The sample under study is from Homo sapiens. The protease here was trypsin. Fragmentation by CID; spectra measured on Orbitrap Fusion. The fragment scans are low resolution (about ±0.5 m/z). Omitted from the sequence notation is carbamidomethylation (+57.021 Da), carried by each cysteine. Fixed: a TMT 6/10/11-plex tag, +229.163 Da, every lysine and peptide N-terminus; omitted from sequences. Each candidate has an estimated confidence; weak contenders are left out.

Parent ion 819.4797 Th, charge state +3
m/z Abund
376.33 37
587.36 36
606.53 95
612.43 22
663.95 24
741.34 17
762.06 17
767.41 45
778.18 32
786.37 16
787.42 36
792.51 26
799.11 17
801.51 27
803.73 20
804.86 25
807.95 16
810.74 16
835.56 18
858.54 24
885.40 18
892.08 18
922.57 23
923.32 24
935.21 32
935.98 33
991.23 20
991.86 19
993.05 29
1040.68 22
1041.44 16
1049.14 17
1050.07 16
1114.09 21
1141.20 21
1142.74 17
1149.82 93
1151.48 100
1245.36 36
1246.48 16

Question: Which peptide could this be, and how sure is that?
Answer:
1. ELDTVTLEDIKEHVK | 0.99

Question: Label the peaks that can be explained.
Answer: y1 376.33, b3 587.36, y6^2 606.53, y3 612.43, y7^2 663.95, y4 741.34, b5 787.42, y10^2 835.56, b11^2 858.54, y11^2 885.40, b12^2 923.32, y12^2 935.98, b13^2 991.86, y13^2 993.05, y14-H2O^2 1040.68

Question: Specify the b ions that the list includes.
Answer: b3, b5, b11, b12 and b13.

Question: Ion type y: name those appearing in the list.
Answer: y1, y3, y4, y6, y7, y10, y11, y12 and y13.

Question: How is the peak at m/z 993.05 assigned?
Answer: m/z 993.05 corresponds to y13^2, i.e. the last 13 residues (DTVTLEDIKEHVK), charge 2+.

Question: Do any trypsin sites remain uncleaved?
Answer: 1 found, after K11.